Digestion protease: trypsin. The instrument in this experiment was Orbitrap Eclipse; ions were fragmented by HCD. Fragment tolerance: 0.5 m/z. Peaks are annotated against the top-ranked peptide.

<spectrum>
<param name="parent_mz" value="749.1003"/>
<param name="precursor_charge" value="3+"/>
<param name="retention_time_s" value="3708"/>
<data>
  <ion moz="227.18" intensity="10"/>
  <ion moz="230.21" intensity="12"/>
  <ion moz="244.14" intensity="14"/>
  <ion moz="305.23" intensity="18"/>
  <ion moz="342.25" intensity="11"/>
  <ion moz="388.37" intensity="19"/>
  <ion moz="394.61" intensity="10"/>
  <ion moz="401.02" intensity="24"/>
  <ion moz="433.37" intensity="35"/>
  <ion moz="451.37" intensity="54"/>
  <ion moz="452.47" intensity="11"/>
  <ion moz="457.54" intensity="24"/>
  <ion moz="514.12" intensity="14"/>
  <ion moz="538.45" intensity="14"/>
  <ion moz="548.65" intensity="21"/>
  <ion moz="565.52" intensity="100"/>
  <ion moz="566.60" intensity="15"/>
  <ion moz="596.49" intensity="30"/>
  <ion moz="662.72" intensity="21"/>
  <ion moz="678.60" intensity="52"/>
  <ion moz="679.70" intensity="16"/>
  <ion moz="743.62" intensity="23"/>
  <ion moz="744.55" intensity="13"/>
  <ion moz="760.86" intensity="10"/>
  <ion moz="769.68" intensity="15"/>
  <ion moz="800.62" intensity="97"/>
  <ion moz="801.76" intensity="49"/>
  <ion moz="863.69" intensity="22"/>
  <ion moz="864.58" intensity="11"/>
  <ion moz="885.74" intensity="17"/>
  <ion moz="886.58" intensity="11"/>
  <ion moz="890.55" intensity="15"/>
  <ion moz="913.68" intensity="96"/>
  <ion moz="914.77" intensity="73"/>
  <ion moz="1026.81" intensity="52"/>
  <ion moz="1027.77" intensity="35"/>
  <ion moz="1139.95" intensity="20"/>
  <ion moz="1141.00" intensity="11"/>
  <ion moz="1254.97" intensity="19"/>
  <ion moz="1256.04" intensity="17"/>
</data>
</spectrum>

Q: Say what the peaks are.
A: y1 +K(tmtpro) (451.37), y2 +N (565.52), y3 +L (678.60), y5 +GQ (863.69), b1 +(tmtpro)-Q (433.37), b2 +Y (596.49), b4 +FG (800.62), b4(2+) (401.02), b5 +I (913.68), b5(2+) (457.54), b6 +L (1026.81), b6(2+) (514.12), b7 +L (1139.95), b8 +D (1254.97), a5 (885.74), y1 isotope (452.47), y2 isotope (566.60), y3 isotope (679.70), b4 isotope (801.76), y5 isotope (864.58), b5 isotope (914.77), b6 isotope (1027.77), b7 isotope (1141.00), b8 isotope (1256.04)

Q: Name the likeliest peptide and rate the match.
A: (tmtpro)-QYFGILLDQGQLNK(tmtpro)
How sure: secure, 99%